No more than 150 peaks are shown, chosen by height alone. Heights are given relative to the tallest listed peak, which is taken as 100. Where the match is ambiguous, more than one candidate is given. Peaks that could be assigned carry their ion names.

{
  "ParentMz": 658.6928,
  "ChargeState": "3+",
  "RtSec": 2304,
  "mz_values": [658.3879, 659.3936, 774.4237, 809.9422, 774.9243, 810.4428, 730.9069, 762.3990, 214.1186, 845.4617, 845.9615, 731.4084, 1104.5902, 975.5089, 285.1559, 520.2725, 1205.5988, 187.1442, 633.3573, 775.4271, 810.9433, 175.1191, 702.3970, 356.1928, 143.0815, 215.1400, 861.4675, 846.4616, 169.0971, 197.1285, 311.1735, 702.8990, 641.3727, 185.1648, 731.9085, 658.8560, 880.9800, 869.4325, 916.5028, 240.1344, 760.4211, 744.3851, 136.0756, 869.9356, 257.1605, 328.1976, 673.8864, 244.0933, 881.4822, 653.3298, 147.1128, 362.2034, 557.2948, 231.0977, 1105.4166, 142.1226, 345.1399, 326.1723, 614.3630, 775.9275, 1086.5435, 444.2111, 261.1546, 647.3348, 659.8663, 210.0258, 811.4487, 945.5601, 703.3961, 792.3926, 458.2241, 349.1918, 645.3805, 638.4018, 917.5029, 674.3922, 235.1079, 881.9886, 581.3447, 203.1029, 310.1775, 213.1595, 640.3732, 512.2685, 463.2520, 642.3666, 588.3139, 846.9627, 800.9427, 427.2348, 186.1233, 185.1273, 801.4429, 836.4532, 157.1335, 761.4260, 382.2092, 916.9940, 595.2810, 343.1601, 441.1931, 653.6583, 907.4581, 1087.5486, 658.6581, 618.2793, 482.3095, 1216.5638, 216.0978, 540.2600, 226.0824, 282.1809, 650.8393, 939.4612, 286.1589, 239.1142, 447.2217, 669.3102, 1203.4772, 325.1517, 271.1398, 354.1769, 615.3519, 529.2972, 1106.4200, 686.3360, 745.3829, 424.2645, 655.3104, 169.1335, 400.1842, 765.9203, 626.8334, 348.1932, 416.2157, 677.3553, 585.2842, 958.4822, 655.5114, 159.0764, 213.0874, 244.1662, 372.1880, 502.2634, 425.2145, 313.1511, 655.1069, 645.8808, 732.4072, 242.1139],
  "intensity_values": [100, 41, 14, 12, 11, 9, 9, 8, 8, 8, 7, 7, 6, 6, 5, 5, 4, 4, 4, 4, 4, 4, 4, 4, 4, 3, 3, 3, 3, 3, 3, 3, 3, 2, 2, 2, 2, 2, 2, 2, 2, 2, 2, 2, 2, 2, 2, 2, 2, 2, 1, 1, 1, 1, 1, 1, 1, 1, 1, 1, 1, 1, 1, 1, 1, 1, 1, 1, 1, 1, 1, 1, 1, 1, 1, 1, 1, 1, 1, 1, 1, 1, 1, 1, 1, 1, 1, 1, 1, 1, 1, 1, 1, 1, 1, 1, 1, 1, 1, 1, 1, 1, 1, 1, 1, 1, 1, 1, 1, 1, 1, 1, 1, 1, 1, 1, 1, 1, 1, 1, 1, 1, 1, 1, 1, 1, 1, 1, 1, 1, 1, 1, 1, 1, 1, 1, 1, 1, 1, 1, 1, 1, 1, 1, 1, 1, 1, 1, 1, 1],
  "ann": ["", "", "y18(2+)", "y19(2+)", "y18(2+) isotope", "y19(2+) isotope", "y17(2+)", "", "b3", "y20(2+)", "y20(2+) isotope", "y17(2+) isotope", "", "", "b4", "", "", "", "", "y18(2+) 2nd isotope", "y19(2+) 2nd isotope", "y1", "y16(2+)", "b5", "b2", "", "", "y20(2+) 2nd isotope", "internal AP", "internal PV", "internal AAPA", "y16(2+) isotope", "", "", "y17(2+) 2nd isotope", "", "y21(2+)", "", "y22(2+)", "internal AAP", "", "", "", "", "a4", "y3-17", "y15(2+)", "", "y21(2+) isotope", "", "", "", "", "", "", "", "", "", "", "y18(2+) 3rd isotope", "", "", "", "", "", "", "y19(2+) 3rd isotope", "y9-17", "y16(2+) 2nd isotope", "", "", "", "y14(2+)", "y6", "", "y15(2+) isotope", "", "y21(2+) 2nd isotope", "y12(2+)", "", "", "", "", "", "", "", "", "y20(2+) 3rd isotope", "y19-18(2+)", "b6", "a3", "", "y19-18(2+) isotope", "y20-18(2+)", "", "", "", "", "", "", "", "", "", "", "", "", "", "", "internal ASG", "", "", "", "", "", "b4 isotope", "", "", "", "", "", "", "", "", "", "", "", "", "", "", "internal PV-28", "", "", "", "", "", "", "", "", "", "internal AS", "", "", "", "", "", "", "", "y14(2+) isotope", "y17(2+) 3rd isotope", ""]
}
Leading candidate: AAAAAASGGGGAGAAPARPPVGLR
Certainty: firm
Error: +0.5 ppm | Bonds covered: 12 of 23 | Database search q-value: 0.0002 | From protein: Uncharacterized protein (Esi_0009_0093, D8LTQ5) | Position in protein: 303-326 | Species: Ectocarpus siliculosus | Order not fixed by the main ion series: G11-A12, G13-R18, P19-L23
Likely co-fragmented peptide: VGNEGVITVQDGK, charge 2, m/z 658.35; its peaks: y1 147.11, b3 271.14, b4 400.18, y4 447.22, y6 647.33, y7 760.42

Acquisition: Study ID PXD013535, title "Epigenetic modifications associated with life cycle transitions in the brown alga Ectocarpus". The sample under study is from Ectocarpus siliculosus. The digest was prepared with trypsin. Spectra were acquired by HCD fragmentation; the instrument was Q Exactive HF-X.